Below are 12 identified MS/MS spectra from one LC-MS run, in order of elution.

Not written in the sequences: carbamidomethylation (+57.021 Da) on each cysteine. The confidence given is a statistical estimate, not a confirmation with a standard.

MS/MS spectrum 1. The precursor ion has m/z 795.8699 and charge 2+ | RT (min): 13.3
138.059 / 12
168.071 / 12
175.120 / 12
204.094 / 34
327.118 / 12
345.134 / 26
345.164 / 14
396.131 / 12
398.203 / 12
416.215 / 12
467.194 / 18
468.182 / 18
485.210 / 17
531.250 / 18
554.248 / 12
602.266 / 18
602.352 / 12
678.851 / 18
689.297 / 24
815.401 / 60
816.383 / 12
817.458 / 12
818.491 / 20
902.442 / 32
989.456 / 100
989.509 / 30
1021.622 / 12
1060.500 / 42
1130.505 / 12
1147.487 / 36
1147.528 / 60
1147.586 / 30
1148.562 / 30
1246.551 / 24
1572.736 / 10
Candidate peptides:
1. GESAVSASSPTGNEAAR, 90%
Share of listed intensity explained: 46%
Cleavages seen: 7 of 16
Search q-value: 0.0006
Order not shown by the fragments: G1-A4, P10-A16
Matched peaks: y1 at 175.120; y8 at 815.401; y9 at 902.442; y10 at 989.456; y11 at 1060.500; y12 at 1147.528; b4 at 345.134; b6 at 531.250; b8 at 689.297; y12-17 at 1130.505

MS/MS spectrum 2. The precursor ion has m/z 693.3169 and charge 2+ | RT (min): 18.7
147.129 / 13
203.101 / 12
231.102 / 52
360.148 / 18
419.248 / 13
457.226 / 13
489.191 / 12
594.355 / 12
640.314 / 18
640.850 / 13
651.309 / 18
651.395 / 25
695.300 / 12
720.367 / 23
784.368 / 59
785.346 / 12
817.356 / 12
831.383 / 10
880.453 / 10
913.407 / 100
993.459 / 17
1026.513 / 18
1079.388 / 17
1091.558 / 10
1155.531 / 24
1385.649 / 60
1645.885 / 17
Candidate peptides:
1. TEELEGSAQM(ox)FK, 90%
Share of listed intensity explained: 40%
Cleavages seen: 5 of 11
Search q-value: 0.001
Order not shown by the fragments: T1-E2, E3-L4, G6-S7, Q9-K12
Matched peaks: y5 at 640.314; y7 at 784.368; y8 at 913.407; y10 at 1155.531; b8 at 817.356; y7-64 at 720.367; a2 at 203.101

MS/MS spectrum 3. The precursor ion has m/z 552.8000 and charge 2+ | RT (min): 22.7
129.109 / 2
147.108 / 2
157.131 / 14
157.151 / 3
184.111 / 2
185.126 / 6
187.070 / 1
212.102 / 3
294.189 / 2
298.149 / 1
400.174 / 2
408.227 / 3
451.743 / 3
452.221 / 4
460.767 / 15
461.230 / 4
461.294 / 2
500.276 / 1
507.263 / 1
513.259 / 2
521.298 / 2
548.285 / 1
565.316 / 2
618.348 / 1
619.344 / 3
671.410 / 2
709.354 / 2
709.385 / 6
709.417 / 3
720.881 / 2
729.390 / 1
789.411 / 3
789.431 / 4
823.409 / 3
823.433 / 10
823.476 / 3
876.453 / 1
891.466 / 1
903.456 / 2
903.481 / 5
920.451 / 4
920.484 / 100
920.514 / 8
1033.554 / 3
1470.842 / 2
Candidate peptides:
1. ALPNSTINFK, 90%
Share of listed intensity explained: 61%
Cleavages seen: 5 of 9
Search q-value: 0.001
Order not shown by the fragments: S5-I7, N8-K10
Matched peaks: y3 at 408.227; y6 at 709.385; y7 at 823.433; y8 at 920.484; y9 at 1033.554; b2 at 185.126; y8-17 at 903.456; y8-18^2+ at 451.743; a2 at 157.131; internal PN at 212.102

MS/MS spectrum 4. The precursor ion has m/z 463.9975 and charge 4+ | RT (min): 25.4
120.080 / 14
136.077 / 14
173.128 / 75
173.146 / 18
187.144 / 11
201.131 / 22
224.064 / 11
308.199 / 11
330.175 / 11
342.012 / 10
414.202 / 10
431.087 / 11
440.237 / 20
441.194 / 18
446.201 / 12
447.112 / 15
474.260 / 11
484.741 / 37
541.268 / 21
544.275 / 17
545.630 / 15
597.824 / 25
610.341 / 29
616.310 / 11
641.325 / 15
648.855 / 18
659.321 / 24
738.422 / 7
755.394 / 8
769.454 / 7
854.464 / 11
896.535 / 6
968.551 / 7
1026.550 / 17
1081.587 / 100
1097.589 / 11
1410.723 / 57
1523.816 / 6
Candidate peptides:
1. TVELDTLLDDKAVQHR, 90%
Share of listed intensity explained: 52%
Cleavages seen: 7 of 15
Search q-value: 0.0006
Order not shown by the fragments: T1-E3, D5-T6, D9-K11, A12-V13, Q14-R16
Matched peaks: y3 at 440.237; y5 at 610.341; y8^2+ at 484.741; y9 at 1081.587; y10^2+ at 597.824; y12 at 1410.723; y13 at 1523.816; b6 at 659.321; b6-18 at 641.325; a2 at 173.128

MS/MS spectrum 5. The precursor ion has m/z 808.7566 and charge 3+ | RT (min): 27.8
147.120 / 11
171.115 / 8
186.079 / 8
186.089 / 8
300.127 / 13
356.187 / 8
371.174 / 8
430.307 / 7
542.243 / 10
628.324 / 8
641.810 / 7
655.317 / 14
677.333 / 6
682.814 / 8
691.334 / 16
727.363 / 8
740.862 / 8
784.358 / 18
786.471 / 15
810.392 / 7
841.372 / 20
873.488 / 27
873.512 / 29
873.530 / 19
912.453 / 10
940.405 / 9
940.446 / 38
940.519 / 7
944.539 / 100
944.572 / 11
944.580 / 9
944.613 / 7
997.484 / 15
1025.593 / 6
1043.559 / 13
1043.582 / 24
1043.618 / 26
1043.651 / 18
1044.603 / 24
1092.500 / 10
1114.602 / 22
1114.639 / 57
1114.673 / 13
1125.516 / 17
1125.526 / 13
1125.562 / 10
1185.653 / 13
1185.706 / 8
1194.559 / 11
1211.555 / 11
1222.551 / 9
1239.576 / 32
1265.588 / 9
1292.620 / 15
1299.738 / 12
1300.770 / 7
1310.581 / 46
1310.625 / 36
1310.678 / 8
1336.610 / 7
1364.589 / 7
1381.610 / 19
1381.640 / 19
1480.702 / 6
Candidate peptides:
1. FAHGELEGVGQNAAVASNLELAVK, 99%
Share of listed intensity explained: 55%
Cleavages seen: 14 of 23
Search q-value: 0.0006
Order not shown by the fragments: F1-E5, N18-E20, L21-K24
Matched peaks: y4 at 430.307; y7 at 786.471; y8 at 873.512; y9 at 944.539; y10 at 1043.618; y11 at 1114.639; y12 at 1185.706; y13 at 1299.738; b5 at 542.243; b6 at 655.317; b7 at 784.358; b8 at 841.372; b9 at 940.446; b10 at 997.484; b11 at 1125.526; b12 at 1239.576; b13 at 1310.625; b14 at 1381.640; b14^2+ at 691.334; b15 at 1480.702; b15^2+ at 740.862; y10-18 at 1025.593; b12-17 at 1222.551; b13-18 at 1292.620; b14-17^2+ at 682.814; a9 at 912.453; internal AV at 171.115; internal GQ at 186.089

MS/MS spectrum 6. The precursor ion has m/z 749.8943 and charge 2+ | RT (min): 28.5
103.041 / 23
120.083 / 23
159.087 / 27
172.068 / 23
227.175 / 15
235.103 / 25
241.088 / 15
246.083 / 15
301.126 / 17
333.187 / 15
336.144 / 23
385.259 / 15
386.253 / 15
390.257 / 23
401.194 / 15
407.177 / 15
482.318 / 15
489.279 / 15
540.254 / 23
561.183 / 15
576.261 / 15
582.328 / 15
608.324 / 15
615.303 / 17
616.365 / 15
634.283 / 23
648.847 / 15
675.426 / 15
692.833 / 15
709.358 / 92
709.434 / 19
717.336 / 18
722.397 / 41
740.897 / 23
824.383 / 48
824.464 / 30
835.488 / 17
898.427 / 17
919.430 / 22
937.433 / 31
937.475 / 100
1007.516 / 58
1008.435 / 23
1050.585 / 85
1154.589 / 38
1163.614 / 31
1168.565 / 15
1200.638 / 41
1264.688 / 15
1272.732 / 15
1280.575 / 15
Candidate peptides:
1. YATLLIDGYSVQR, 98%
Share of listed intensity explained: 23%
Cleavages seen: 6 of 12
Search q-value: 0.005
Order not shown by the fragments: Y1-A2, G8-Y9, S10-R13
Matched peaks: y4 at 489.279; y6 at 709.358; y7 at 824.383; y8 at 937.475; y10^2+ at 582.328; y11 at 1264.688; prec-18^2+ at 740.897

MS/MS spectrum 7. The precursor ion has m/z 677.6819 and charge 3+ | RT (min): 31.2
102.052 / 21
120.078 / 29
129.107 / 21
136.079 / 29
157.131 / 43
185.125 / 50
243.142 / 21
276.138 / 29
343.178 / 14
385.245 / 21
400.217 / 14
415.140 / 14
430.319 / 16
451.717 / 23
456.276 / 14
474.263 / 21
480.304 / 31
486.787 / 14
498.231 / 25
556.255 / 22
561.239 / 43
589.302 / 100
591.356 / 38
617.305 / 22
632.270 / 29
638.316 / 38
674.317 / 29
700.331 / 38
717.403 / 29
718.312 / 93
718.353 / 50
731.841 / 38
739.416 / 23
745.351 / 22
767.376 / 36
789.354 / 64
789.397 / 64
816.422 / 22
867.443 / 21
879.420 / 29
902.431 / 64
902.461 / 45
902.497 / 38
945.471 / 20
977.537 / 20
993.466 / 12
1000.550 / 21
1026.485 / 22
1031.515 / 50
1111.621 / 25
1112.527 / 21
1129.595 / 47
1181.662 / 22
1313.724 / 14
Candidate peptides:
1. ALLSLAGPNYELAEGEEVR, 90%
Share of listed intensity explained: 29%
Cleavages seen: 8 of 18
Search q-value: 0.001
Order not shown by the fragments: A1-L2, L3-S4, G7-Y10, L12-A13, G15-R19
Matched peaks: y5 at 589.302; y8 at 902.461; y9 at 1031.515; y13^2+ at 731.841; y14^2+ at 767.376; b2 at 185.125; b4 at 385.245; b10 at 1000.550; b11 at 1129.595; b13 at 1313.724; y6-18 at 700.331; a2 at 157.131

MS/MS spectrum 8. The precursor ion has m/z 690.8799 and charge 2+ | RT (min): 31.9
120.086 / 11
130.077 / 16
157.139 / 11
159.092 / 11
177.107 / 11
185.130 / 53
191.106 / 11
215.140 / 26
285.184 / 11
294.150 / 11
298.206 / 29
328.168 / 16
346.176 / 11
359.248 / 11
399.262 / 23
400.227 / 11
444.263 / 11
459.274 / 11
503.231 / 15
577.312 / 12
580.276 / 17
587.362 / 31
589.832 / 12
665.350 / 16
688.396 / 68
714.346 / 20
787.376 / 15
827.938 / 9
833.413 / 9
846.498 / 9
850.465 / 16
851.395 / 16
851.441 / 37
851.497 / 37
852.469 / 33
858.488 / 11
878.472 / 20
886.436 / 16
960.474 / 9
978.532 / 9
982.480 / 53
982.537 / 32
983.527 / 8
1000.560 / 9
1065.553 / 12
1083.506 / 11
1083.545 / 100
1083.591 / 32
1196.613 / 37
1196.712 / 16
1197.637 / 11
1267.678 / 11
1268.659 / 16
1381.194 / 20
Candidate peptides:
1. LALTMYTVELAR, 99%
Share of listed intensity explained: 32%
Cleavages seen: 7 of 11
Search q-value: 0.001
Order not shown by the fragments: M5-Y6, V8-E9, L10-R12
Matched peaks: y3 at 359.248; y5 at 587.362; y6 at 688.396; y9 at 1083.545; y10 at 1196.613; y11 at 1267.678; b2 at 185.130; b4 at 399.262; y9-18 at 1065.553

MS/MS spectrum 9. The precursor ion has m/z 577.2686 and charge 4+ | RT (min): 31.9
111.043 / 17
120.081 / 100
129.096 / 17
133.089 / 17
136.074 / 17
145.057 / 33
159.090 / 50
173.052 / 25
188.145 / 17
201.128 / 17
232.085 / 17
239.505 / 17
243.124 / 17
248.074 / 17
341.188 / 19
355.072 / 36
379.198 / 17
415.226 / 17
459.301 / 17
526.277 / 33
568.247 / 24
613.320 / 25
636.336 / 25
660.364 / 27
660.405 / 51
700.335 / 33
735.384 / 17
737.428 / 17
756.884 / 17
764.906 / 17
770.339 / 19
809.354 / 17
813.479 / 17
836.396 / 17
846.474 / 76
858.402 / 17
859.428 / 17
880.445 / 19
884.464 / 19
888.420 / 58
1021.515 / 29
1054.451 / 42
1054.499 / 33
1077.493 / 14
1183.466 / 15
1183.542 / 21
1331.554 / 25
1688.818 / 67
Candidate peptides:
1. DGSGTISCQELHHALSSFGFR, 90%
Share of listed intensity explained: 34%
Cleavages seen: 9 of 20
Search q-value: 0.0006
Order not shown by the fragments: D1-G2, S3-I6, C8-E10, L11-H12, A14-L15, F18-R21
Matched peaks: y4 at 526.277; y5 at 613.320; y6 at 700.335; y8 at 884.464; y9 at 1021.515; y11^2+ at 636.336; y14 at 1688.818; y15^2+ at 888.420; b2 at 173.052; y14-17^2+ at 836.396; imm F at 120.081

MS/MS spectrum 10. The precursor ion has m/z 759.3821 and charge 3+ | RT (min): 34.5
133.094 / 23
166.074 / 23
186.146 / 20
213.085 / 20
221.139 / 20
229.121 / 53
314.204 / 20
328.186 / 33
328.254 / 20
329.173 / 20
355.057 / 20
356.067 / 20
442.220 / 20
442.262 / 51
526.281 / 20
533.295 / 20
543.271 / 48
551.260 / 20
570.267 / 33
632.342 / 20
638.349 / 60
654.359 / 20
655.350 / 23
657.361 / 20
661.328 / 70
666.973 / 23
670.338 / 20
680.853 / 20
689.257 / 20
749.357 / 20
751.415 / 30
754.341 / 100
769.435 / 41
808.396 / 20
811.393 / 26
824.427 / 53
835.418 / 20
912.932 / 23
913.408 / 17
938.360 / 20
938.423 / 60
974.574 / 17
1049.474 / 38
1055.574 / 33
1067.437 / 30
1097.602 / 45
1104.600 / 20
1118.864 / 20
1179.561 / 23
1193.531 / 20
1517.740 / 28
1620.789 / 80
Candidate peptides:
1. DLVQSILPACLQNYEQQTR, 90%
Share of listed intensity explained: 47%
Cleavages seen: 8 of 18
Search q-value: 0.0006
Taxon: Opisthorchis viverrini
Order not shown by the fragments: D1-L2, Q4-S5, P8-C10, L11-Q12, N13-Y14, E15-R19
Matched peaks: y5 at 661.328; y7 at 938.423; y9 at 1179.561; y12^2+ at 754.341; y13 at 1620.789; b2 at 229.121; b3 at 328.186; b5 at 543.271; b7 at 769.435; y8-17 at 1049.474; b6-18 at 638.349; b7-18 at 751.415; internal SIL at 314.204; internal QSIL at 442.262; internal PACLQ at 570.267

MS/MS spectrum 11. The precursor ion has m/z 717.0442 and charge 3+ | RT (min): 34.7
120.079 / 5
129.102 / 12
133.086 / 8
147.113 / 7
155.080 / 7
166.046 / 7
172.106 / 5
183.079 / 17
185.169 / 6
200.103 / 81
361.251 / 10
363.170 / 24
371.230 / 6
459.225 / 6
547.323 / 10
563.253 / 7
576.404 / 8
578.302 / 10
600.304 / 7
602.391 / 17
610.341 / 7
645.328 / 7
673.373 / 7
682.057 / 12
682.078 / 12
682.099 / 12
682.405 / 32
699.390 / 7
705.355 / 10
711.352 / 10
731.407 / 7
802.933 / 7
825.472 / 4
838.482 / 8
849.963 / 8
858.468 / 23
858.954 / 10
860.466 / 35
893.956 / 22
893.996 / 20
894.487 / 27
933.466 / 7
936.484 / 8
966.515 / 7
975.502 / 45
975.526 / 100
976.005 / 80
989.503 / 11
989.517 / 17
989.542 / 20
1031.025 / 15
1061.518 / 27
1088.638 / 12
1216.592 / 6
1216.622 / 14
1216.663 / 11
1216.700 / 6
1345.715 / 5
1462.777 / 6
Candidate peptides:
1. AQYAEELKQVEEEIQTLK, 90%
Share of listed intensity explained: 51%
Cleavages seen: 11 of 17
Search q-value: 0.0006
Taxon: Opisthorchis viverrini
Order not shown by the fragments: A1-Q2, E6-K8, I14-Q15, T16-L17
Matched peaks: y1 at 147.113; y3 at 361.251; y5 at 602.391; y7 at 860.466; y8 at 989.517; y10 at 1216.622; y14^2+ at 858.468; y16^2+ at 975.502; b2 at 200.103; b3 at 363.170; b5 at 563.253; b8 at 933.466; b9 at 1061.518; b11^2+ at 645.328; y1-18 at 129.102; y10-17^2+ at 600.304; y16-18^2+ at 966.515; y17-17^2+ at 1031.025; b2-17 at 183.079; a2 at 172.106; prec-17^3+ at 711.352; internal ELK at 371.230; y16^2+ isotope at 976.005

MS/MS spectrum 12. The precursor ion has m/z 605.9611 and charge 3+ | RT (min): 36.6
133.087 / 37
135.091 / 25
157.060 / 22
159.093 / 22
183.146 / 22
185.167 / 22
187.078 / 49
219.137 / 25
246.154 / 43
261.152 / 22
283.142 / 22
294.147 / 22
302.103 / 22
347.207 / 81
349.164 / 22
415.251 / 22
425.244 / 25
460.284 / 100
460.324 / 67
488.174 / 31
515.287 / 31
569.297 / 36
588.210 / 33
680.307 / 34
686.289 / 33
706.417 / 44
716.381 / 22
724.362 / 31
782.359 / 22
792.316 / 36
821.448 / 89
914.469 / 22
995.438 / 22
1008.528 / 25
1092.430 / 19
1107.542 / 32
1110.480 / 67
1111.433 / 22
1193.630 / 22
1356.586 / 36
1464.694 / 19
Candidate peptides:
1. FYNPTGEWDVFLTAR, 90%
Share of listed intensity explained: 41%
Cleavages seen: 6 of 14
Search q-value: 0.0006
Order not shown by the fragments: F1-G6, E7-W8, V10-F11, A14-R15
Matched peaks: y2 at 246.154; y3 at 347.207; y4 at 460.284; y6 at 706.417; y7 at 821.448; b6 at 680.307; b8 at 995.438; b11 at 1356.586; b7-17 at 792.316; b9-18 at 1092.430; a2 at 283.142; internal GEWD at 488.174; imm W at 159.093

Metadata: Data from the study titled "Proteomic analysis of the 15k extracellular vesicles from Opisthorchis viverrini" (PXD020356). The sample analysed here came from Opisthorchis viverrini. The study characterises the proteome of the larger extracellular vesicles (microvesicles pelleting at 15,000 g) released by the liver fluke Opisthorchis viverrini. Vesicles were split into surface-exposed peptides, luminal cargo and membrane-associated proteins, and each fraction was analysed by LC-MS/MS. Conditions of this sample: material: extracellular vesicles pelleting at 15,000 g (microvesicles); extract: EV cargo (luminal) proteins. Proteolysis: trypsin. For these measurements the instrument was TripleTOF 6600.